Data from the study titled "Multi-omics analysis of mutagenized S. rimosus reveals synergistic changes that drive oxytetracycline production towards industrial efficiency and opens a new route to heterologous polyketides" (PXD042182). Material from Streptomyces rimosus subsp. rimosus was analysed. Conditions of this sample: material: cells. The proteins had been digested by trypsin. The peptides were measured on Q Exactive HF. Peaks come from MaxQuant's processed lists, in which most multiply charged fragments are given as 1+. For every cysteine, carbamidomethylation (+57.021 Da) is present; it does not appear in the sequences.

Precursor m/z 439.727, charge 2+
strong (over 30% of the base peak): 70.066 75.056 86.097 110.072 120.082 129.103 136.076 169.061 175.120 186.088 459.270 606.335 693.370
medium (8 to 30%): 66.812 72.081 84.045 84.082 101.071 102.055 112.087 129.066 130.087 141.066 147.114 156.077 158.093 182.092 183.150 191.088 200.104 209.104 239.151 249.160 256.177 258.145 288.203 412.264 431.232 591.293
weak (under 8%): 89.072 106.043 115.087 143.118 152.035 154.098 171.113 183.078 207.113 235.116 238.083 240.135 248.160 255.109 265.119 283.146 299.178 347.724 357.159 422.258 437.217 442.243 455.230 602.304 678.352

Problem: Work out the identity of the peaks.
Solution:
m/z 175.120: y1 +R
m/z 459.270: y4 +GQV
m/z 606.335: y5 +F
m/z 693.370: y6 +S
m/z 186.088: b2 +GQ
m/z 256.177: y2-H2O
m/z 442.243: y4-NH3
m/z 169.061: b2-NH3
m/z 255.109: b3-H2O
m/z 158.093: a2
m/z 72.081: V immonium
m/z 84.045: Q-NH3 immonium
m/z 101.071: Q immonium
m/z 112.087: R-NH3 immonium
m/z 120.082: F immonium

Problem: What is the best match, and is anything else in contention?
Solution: GQSFGQVR (prob. 0.99)

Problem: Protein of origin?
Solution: General stress protein 16U (yceD7, A0ABY3Z3W7), residues 118 to 125.

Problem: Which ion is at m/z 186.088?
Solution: The peak at m/z 186.088 comes from b2, that is, the first 2 residues (GQ), charge 1+.

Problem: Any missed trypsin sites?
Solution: No, none.

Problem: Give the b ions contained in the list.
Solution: b2.